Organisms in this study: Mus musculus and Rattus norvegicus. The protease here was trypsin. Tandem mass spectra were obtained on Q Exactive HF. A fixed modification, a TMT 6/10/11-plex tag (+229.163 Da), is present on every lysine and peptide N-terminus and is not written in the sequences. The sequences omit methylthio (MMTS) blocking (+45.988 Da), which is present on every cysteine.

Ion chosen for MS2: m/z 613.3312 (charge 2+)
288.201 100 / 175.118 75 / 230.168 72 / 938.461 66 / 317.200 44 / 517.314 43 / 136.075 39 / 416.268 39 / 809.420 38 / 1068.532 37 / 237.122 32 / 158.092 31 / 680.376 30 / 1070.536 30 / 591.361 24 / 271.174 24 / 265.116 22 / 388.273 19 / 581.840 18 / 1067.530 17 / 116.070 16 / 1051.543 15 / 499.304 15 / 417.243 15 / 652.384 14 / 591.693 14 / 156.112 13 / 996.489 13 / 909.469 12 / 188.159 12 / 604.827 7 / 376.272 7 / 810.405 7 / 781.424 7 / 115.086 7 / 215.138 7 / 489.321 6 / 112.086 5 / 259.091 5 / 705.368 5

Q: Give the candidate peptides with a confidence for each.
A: SVTYEELR (99%)

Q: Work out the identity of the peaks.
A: 112.086 imm. R-NH3; 136.075 imm. Y; 158.092 y1-NH3; 175.118 y1; 230.168 cleaved tag; 237.122 int(TY-CO); 259.091 int(EE); 265.116 int(TY); 271.174 y2-NH3; 288.201 y2; 317.200 b1; 388.273 a2; 416.268 b2; 417.243 y3; 489.321 a3; 499.304 b3-H2O; 517.314 b3; 652.384 a4; 680.376 b4; 781.424 a5; 809.420 b5; 909.469 y7; 938.461 b6; 1051.543 b7

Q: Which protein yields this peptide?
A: OCIA domain-containing protein 1 (Ociad1, Q5XIG4, Rattus norvegicus), residues 198 to 205.